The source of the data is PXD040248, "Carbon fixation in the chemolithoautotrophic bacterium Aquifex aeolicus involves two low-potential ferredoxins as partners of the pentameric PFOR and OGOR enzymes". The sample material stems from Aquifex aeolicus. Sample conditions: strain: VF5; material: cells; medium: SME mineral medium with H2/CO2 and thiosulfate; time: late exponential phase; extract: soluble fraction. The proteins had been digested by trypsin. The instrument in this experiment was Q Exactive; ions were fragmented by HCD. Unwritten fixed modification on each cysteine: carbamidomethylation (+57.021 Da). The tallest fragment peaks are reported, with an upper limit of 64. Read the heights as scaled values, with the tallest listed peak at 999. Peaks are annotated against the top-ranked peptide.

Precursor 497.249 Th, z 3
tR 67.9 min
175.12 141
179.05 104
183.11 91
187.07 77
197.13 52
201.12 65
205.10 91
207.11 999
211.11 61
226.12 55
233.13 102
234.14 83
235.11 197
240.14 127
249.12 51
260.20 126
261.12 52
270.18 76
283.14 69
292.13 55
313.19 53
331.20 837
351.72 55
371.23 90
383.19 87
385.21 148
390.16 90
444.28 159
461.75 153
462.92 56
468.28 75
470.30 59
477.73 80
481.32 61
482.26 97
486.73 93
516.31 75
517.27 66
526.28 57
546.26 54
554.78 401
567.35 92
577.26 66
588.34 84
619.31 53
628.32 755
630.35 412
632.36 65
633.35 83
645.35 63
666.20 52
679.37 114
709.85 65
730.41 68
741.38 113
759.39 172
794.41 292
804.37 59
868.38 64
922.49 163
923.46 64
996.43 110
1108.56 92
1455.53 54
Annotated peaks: y2 at 260.20; y4 at 516.31; y5 at 679.37; y6 at 794.41; y7 at 922.49; y7 2+ at 461.75; y8 2+ at 526.28; y9 at 1108.56; y9 2+ at 554.78; y10 2+ at 628.32; y11 2+ at 709.85; b2 at 235.11; y3-NH3 at 371.23; y8-H2O 2+ at 517.27; y10-H2O 2+ at 619.31; a2 at 207.11; int. GE at 187.07; int. FG at 205.10; int. YQ at 292.13
Interpretation: AYFGEKDYQQLK - secure
Modified residues: none; Monoisotopic mass: 1488.7249 Da; Matched intensity: 45%; From protein: Pantothenate synthetase (panC, O67891); Protein positions: 145-156; Protein's organism: Aquifex aeolicus; Measured neutral mass: 1488.725 Da; Residues the ladder does not order: L11-K12